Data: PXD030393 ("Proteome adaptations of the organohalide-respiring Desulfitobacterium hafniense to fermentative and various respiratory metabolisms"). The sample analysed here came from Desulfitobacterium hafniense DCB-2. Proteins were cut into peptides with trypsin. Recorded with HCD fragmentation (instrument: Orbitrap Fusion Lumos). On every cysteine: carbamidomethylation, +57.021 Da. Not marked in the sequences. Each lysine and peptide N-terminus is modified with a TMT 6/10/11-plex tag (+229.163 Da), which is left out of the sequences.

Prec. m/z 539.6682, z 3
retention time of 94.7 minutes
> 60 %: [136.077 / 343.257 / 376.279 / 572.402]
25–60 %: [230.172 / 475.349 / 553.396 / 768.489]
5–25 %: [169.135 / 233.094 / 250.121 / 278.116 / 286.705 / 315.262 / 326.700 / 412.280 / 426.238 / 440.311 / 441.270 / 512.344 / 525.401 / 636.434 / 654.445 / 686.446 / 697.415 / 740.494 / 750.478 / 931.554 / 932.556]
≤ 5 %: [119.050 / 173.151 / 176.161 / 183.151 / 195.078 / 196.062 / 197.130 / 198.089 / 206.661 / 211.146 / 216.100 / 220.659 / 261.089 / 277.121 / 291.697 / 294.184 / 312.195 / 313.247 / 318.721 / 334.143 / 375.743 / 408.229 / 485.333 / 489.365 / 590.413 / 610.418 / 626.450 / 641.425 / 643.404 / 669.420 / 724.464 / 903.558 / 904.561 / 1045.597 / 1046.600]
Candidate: LPLTNYNPVK (0.99)
PTMs: only the fixed ones
Theoretical neutral mass: 1615.9703 Da
Bonds covered: 9 of 9
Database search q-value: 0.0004
From protein: Uncharacterized protein (Dhaf_4385, B8FVI8)
Taxon: Desulfitobacterium hafniense
Precursor neutral mass: 1615.983 Da
Residues the ladder does not order: none
Fragment annotation: 136.077 immonium Y, 169.135 int PV-28, 183.151 int PL-28, 197.130 int PV, 198.089 int TN-18, 211.146 int PL, 216.100 int TN, 230.172 whole tag, 250.121 int NY-28, 278.116 int NY, 286.705 y3^2, 294.184 int PLT-18, 312.195 int PLT, 315.262 a1, 343.257 b1, 376.279 y1, 426.238 int PLTN, 440.311 b2, 475.349 y2, 525.401 a3, 553.396 b3, 572.402 y3, 626.450 a4, 636.434 b4-18, 654.445 b4, 669.420 y4-17, 686.446 y4, 740.494 a5, 750.478 b5-18, 768.489 b5, 903.558 a6, 904.561 a6 13C, 931.554 b6, 932.556 b6 13C, 1045.597 b7, 1046.600 y7-18